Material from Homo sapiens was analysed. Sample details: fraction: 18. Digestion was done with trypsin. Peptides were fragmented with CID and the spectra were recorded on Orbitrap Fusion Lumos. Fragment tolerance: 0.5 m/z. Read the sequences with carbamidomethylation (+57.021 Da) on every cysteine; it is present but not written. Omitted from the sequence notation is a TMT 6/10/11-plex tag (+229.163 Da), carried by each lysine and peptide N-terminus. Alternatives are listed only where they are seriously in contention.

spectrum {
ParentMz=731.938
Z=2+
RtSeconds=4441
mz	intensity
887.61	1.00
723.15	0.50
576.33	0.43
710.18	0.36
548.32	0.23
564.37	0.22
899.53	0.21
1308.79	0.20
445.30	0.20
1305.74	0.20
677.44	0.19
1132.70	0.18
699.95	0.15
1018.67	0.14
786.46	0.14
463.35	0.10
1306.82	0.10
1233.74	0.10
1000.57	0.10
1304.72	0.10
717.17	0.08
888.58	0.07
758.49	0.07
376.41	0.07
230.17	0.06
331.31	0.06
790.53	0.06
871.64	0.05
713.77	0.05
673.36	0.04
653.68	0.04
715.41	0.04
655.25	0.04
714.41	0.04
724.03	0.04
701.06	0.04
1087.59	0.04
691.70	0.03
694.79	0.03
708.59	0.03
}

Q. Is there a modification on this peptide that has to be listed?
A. No modification to report.

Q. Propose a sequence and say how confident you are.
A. TNMPIITSK
Reliability: 0.99

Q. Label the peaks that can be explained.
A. 887.61 y_6, 723.15 precursor-18^2, 576.33 b_3, 548.32 a_3, 564.37 y_3, 899.53 b_6, 445.30 b_2, 677.44 y_4, 1132.70 y_8, 1018.67 y_7, 786.46 b_5, 463.35 y_2, 1000.57 b_7, 888.58 y_6 isotope, 758.49 a_5, 376.41 y_1, 331.31 b_1, 790.53 y_5, 871.64 a_6, 673.36 b_4, 655.25 b_4-18, 1087.59 b_8

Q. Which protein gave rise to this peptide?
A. tRNA-splicing endonuclease subunit Sen2 (TSEN2, Q8NCE0), residues 94 to 102.

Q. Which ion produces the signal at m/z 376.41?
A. The m/z 376.41 peak is y_1, meaning the last residue (K), charge 1+.

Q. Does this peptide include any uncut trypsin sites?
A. Zero.

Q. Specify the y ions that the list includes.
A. y1, y2, y3, y4, y5, y6, y7 and y8.